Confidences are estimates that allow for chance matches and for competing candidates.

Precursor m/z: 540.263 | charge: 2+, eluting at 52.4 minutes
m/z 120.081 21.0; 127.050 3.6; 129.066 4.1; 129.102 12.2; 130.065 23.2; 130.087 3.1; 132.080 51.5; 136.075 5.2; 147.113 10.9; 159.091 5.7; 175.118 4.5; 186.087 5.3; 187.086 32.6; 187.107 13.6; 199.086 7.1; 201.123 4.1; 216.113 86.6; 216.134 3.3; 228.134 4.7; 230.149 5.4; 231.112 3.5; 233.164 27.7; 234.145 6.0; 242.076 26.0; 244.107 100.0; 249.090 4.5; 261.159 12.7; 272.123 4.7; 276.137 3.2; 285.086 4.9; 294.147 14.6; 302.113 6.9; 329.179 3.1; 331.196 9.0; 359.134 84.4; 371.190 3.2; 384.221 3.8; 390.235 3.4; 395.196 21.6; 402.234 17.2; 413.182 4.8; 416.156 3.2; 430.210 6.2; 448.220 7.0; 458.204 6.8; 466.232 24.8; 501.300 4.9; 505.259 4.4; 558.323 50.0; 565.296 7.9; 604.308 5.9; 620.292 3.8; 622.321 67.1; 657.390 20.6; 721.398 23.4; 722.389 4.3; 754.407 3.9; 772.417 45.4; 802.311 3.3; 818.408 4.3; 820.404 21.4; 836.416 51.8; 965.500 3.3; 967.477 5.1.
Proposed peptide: GWDVGVATM[+15.9949]K
ID confidence: very high, 99%
Modified residues: oxidation on M9
Calculated monoisotopic mass: 1078.5117 Da
Bond coverage: 8 of 9
Protein: peptidylprolyl isomerase (AXG93_2490s1560, A0A176W7I9)
Protein's organism: Marchantia polymorpha
Measured neutral mass: 1078.511 Da
Stretches of unproven order: G1-W2
Ions assigned:
147.113 y1 +K
294.147 y2 +M[+15.9949]
395.196 y3 +T
466.232 y4 +A
565.296 y5 +V
622.321 y6 +G
836.416 y8 +DV
244.107 b2 +GW
359.134 b3 +D
458.204 b4 +V
129.102 y1-H2O
130.087 y1-NH3
230.149 y2-CH4SO
276.137 y2-H2O
331.196 y3-CH4SO
402.234 y4-CH4SO
448.220 y4-H2O
501.300 y5-CH4SO
558.323 y6-CH4SO
604.308 y6-H2O
657.390 y7-CH4SO
772.417 y8-CH4SO
818.408 y8-H2O
216.113 a2
430.210 a4
228.134 internal GVA
249.090 internal TM[+15.9949]
272.123 internal DVG
302.113 internal WD
329.179 internal GVAT
371.190 internal DVGV
159.091 imm(W)

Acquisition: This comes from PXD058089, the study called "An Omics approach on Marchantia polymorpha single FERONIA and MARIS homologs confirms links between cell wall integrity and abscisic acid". Species: Marchantia polymorpha. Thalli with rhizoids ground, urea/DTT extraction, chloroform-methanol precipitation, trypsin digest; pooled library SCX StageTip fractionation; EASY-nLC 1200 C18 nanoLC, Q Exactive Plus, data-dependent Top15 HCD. Sample conditions: run type: fraction series; material: thallus with rhizoids; pooled conditions: Tak-1, Tak-2, Mpfer-1, Mpmri-1; extract: strong cation exchange fractionation; fraction: SCX fraction 5. The proteins had been digested by trypsin. Measured on Q Exactive Plus (HCD).